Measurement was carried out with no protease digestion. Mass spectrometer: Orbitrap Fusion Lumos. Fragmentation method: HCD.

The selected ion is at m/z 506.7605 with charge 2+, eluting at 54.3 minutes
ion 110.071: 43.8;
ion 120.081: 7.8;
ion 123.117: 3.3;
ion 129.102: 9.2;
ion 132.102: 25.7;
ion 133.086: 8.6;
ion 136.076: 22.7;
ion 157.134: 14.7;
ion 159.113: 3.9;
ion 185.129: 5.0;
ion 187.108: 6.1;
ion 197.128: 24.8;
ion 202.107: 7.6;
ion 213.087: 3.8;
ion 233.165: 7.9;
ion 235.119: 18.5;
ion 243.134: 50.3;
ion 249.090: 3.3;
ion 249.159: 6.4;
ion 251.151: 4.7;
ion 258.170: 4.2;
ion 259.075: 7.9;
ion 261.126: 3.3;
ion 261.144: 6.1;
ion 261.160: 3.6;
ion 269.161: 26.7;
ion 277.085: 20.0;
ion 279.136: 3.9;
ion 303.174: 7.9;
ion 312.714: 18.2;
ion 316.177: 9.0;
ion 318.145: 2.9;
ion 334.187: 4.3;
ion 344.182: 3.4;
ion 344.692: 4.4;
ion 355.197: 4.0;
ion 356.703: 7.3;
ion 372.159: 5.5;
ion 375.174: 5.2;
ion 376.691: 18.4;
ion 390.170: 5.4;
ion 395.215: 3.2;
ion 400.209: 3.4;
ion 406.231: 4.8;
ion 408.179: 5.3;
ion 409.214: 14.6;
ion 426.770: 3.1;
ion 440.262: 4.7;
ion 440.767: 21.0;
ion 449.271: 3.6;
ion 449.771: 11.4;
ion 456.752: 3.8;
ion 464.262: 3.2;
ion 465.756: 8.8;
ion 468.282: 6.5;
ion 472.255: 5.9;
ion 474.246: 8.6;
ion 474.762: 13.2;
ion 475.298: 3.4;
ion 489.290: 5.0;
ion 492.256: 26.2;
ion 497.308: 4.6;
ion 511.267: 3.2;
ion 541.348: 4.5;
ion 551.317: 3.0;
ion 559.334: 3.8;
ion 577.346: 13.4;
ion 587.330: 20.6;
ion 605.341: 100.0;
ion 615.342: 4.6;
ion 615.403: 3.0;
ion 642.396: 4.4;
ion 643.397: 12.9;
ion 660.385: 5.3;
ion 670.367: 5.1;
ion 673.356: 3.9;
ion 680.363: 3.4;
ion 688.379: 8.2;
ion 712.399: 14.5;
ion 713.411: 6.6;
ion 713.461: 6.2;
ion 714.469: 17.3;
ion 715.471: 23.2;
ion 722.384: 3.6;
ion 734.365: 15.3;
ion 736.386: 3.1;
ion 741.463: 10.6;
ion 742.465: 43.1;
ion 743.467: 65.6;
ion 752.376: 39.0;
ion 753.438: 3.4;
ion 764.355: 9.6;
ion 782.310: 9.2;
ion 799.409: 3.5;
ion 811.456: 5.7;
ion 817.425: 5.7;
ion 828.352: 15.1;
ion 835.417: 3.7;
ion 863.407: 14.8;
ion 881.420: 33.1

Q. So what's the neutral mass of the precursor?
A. The value is 1011.506 Da, the product of (m/z − 1.00728) and 2.

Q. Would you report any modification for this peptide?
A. Yep: oxidation on M7.

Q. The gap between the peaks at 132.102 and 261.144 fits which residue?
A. Here the gap is 129.042, a match for glutamate (E) with its residue mass of 129.043.

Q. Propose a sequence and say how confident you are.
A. HPVSALM[+15.9949]EI
Certainty: 99%
Alternatives: none found

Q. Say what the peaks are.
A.
110.071: immonium H
132.102: y1
202.107: b4-18^2
235.119: b2
243.134: y2-18
261.144: y2
303.174: b6^2
316.177: b3-18
334.187: b3
344.182: y3-64
355.197: internal PVSA
376.691: b7^2
390.170: y3-18
408.179: y3
464.262: a5
468.282: internal PVSAL
474.246: b5-18
474.762: p-64^2
492.256: b5
577.346: a6
587.330: b6-18
605.341: b6
688.379: b7-64
734.365: b7-18
752.376: b7
811.456: y8-64
817.425: b8-64
863.407: b8-18
881.420: b8